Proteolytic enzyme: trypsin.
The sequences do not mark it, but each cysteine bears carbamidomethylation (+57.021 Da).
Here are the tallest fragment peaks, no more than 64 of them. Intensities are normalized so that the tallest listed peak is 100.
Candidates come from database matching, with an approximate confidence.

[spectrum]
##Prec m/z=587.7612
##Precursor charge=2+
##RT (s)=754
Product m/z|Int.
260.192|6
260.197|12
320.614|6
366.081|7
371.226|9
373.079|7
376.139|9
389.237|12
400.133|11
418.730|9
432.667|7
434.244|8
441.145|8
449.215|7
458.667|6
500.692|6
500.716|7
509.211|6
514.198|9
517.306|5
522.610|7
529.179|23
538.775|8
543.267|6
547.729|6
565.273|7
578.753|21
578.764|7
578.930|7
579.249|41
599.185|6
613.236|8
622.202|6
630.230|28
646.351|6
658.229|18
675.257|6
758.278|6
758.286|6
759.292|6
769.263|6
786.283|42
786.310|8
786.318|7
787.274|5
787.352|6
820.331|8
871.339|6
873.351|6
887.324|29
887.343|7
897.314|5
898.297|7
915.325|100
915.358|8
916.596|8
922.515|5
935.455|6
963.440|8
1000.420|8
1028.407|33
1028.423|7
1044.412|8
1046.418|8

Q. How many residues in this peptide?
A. 8 residues in total.

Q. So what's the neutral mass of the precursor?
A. In daltons, 1173.508, from (m/z − 1.00728) × 2.

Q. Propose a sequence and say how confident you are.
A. RY(ph)EEQELK (prob. 99%)

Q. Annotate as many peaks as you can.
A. b_6 = 915.325, b_5 = 786.283, prec-17(2+) = 579.249, b_7 = 1028.407, a_6 = 887.324, a_4 = 630.230, b_3 = 529.179, prec-18(2+) = 578.753, b_4 = 658.229, y_3 = 389.237, y_2 = 260.197, b_2 = 400.133, y_3-18 = 371.226, prec-98(2+) = 538.775, y_7-18 = 1000.420, b_6-17 = 898.297, internal Y(ph)E = 373.079, b_4-18(2+) = 320.614, a_5 = 758.286, b_5-17 = 769.263, y_5 = 646.351, b_6-18 = 897.314, y_4 = 517.306

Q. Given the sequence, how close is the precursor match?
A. The calculated m/z is 587.7606, so the error is +1.0 ppm.